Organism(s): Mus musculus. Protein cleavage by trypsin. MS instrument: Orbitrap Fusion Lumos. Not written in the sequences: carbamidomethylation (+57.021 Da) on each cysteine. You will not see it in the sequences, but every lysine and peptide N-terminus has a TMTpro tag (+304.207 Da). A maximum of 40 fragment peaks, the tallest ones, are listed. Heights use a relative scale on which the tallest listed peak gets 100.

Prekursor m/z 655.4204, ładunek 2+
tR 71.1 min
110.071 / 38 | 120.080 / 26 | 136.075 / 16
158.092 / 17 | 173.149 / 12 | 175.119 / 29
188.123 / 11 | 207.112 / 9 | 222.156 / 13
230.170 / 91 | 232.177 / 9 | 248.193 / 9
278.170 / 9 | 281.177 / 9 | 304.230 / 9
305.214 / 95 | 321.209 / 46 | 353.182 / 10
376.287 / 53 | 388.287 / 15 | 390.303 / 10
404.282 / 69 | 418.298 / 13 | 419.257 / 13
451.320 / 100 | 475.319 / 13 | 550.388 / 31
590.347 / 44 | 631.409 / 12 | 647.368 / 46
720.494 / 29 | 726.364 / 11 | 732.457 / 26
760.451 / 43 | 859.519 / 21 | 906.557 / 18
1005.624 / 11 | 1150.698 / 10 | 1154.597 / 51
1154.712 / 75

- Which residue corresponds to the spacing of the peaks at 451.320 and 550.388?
  Peak-to-peak difference 99.068; matches valine (V), residue mass 99.068.

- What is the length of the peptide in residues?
  7 residues long.

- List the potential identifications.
  VADGLVK
Conf.: very high, 99%

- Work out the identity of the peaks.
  {"y_1": 451.320, "y_2": 550.388, "y_4": 720.494, "y_6": 906.557, "b_1": 404.282, "b_2": 475.319, "b_3": 590.347, "b_4": 647.368, "b_5": 760.451, "b_6": 859.519, "a_1": 376.287, "a_5": 732.457, "tag ion": 305.214}

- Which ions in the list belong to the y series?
  y1, y2, y4 and y6.